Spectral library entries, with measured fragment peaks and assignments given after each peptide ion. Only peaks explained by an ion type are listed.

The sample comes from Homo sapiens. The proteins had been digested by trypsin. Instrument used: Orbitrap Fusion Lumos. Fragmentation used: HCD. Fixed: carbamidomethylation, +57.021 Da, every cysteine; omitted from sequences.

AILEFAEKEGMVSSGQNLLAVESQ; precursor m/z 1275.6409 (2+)
add_peak(1905.941, 0.275) "y18+"
add_peak(1318.670, 0.453) "b12+"
add_peak(1219.603, 0.317) "b11+"
add_peak(1088.564, 0.311) "b10+"
add_peak(1031.543, 0.445) "b9+"
add_peak(953.474, 0.945) "y18++"
add_peak(944.471, 0.360) "b18-NH3++"
add_peak(902.502, 0.207) "b8+"
add_peak(774.403, 0.504) "b7+"
add_peak(645.361, 0.411) "b6+"
add_peak(574.320, 0.207) "b5+"
add_peak(533.252, 0.200) "y5+"
add_peak(427.254, 0.208) "b4+"
add_peak(417.179, 0.275) "internal-EGMV"
add_peak(363.151, 0.323) "y3+"
add_peak(345.140, 0.468) "y3-H2O+"
add_peak(234.108, 1.000) "y2+"
add_peak(185.128, 0.314) "b2+"
add_peak(157.134, 0.135) "a2+"
add_peak(147.076, 0.289) "y1+"
Confidence in the match: very strong, 99%

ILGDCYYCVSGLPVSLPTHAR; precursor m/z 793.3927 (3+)
add_peak(1493.783, 0.025) "y14+"
add_peak(1401.612, 0.043) "b12+"
add_peak(1333.755, 0.032) "y13+"
add_peak(1288.531, 0.095) "b11+"
add_peak(1270.521, 0.040) "b11-H2O+"
add_peak(1260.540, 0.015) "a11+"
add_peak(1234.688, 0.140) "y12+"
add_peak(1147.657, 0.080) "y11+"
add_peak(1144.481, 0.029) "b9+"
add_peak(1116.483, 0.012) "a9+"
add_peak(1090.633, 0.025) "y10+"
add_peak(1076.500, 0.079) "y19++"
add_peak(1067.496, 0.014) "y19-H2O++"
add_peak(1045.410, 0.058) "b8+"
add_peak(990.477, 0.018) "y17++"
add_peak(977.552, 1.000) "y9+"
add_peak(960.527, 0.029) "y9-NH3+"
add_peak(959.541, 0.015) "y9-H2O+"
add_peak(910.463, 0.013) "y16++"
add_peak(885.380, 0.059) "b7+"
add_peak(880.499, 0.099) "y8+"
add_peak(857.388, 0.012) "a7+"
add_peak(828.928, 0.026) "y15++"
add_peak(781.431, 0.336) "y7+"
add_peak(747.398, 0.016) "y14++"
add_peak(722.318, 0.034) "b6+"
add_peak(694.399, 0.084) "y6+"
add_peak(694.322, 0.012) "a6+"
add_peak(617.850, 0.011) "y12++"
add_peak(581.315, 0.412) "y5+"
add_peak(564.289, 0.023) "y5-NH3+"
add_peak(496.149, 0.015) "internal-GDCY"
add_peak(489.280, 0.254) "y9++"
add_peak(487.164, 0.030) "internal-CYY"
add_peak(484.262, 0.019) "y4+"
add_peak(480.274, 0.014) "y9-H2O++"
add_peak(399.223, 0.020) "b4+"
add_peak(397.245, 0.020) "internal-LPVS"
add_peak(391.219, 0.017) "y7++"
add_peak(383.215, 0.024) "y3+"
add_peak(333.086, 0.032) "internal-GDC"
add_peak(324.101, 0.027) "internal-CY"
add_peak(291.161, 0.042) "y5++"
add_peak(286.140, 0.012) "internal-LGD"
add_peak(284.197, 0.016) "b3+"
add_peak(284.160, 0.062) "internal-PVS"
add_peak(266.150, 0.054) "internal-PVS-H2O"
add_peak(260.107, 0.018) "internal-CV"
add_peak(246.156, 0.018) "y2+"
add_peak(232.111, 0.012) "internal-CV-CO"
add_peak(227.175, 0.081) "b2+"
add_peak(201.123, 0.011) "internal-SL"
add_peak(199.180, 0.190) "a2+"
add_peak(197.128, 0.067) "internal-PV"
add_peak(175.119, 0.032) "y1+"
add_peak(169.133, 0.100) "internal-PV-CO"
add_peak(136.075, 0.030) "imm Y"
add_peak(133.043, 0.034) "imm C(cam)"
Confidence in the match: very strong, 99%

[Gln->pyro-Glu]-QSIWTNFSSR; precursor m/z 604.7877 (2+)
add_peak(897.418, 0.362) "y7+"
add_peak(880.399, 0.055) "y7-NH3+"
add_peak(879.418, 0.078) "y7-H2O+"
add_peak(860.392, 0.039) "b7+"
add_peak(711.341, 1.000) "y6+"
add_peak(694.315, 0.071) "y6-NH3+"
add_peak(693.330, 0.042) "y6-H2O+"
add_peak(610.293, 0.611) "y5+"
add_peak(599.281, 0.045) "b5+"
add_peak(593.268, 0.051) "y5-NH3+"
add_peak(581.270, 0.046) "b5-H2O+"
add_peak(498.234, 0.234) "b4+"
add_peak(496.251, 0.251) "y4+"
add_peak(470.238, 0.099) "a4+"
add_peak(449.212, 0.045) "y7++"
add_peak(440.701, 0.110) "y7-NH3++"
add_peak(440.212, 0.060) "y7-H2O++"
add_peak(349.183, 0.258) "y3+"
add_peak(312.155, 0.046) "b3+"
add_peak(300.171, 0.040) "internal-IW"
add_peak(294.144, 0.045) "b3-H2O+"
add_peak(288.134, 0.037) "internal-WT"
add_peak(284.160, 0.050) "a3+"
add_peak(270.123, 0.019) "internal-WT-H2O"
add_peak(262.151, 0.078) "y2+"
add_peak(260.139, 0.027) "internal-WT-CO"
add_peak(201.123, 0.041) "internal-SI"
add_peak(175.119, 0.066) "y1+"
add_peak(171.076, 0.026) "a2+"
add_peak(159.091, 0.635) "imm W"
add_peak(120.081, 0.153) "imm F"
Confidence in the match: very strong, 99%